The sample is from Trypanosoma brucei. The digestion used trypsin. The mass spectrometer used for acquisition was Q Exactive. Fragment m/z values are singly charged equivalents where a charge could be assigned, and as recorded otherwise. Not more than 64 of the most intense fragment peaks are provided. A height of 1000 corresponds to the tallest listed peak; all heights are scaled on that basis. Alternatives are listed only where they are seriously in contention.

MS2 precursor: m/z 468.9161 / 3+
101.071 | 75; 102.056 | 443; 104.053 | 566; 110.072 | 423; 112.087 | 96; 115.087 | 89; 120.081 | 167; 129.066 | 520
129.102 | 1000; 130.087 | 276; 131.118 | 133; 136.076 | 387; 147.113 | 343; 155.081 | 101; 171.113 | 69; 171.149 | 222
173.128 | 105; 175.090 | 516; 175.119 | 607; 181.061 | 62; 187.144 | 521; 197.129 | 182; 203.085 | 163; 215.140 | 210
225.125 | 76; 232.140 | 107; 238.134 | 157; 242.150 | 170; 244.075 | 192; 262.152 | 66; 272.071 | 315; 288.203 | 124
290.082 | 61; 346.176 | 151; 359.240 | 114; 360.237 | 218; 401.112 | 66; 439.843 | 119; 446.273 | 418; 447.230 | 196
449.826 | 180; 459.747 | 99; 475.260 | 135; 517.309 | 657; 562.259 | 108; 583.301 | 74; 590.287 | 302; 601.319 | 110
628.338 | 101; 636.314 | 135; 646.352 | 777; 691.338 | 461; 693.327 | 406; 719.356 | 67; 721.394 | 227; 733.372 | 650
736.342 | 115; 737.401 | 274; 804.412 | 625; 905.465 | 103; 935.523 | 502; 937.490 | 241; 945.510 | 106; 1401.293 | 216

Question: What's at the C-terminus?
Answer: The residue is arginine (R).

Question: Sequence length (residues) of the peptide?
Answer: A total of 12 residues.

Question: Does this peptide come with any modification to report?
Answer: Yes, the peptide is modified: deamidation on N8.

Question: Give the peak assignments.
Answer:
  804.41 y7
  175.12 y1
  691.34 y6
  102.06 immonium E
  590.29 y5
  360.24 y3
  238.13 y4++
  346.18 y6++
  475.26 y4
  601.32 b5
  232.14 y2
  905.47 y8
  112.09 immonium R-NH3
  583.30 b5-H2O

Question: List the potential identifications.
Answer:
* KEEITITN(+0.98)DKGR (prob. 99%)

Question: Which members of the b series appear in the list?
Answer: b5.